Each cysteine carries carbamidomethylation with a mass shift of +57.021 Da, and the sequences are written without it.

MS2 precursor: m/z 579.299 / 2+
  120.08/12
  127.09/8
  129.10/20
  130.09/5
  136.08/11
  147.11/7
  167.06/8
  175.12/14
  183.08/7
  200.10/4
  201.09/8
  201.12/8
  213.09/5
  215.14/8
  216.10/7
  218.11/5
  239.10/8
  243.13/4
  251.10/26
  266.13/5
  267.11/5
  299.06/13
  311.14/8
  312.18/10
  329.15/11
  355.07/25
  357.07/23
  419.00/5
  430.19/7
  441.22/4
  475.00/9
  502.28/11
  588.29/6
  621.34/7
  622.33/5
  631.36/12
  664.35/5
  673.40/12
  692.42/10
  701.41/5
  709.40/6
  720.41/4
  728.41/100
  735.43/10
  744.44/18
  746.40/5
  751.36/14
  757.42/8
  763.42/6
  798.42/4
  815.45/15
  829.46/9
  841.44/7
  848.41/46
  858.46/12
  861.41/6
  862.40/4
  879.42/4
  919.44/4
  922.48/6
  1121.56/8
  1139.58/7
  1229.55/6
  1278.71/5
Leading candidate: (+27.99)-TAQTPGGTGALR (confidence 0.25) or T(+27.99)AQTPGGTGALR (confidence 0.15) or none of these (confidence 0.60)
Labelled peaks under the best match:
175.12  y1
183.08  b2-H2O
201.09  b2
216.10  internal GGT
311.14  b3-H2O
329.15  b3
430.19  b4
631.36  y7
728.41  y8
829.46  y9

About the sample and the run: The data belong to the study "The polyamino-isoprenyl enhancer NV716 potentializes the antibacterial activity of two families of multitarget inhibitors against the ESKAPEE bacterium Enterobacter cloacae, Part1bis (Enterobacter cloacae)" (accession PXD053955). Sample species: Enterobacter cloacae. Proteolytic enzyme: trypsin. Spectra from Q Exactive Plus. Where isotope peaks gave a fragment's charge, it was converted to its singly charged m/z.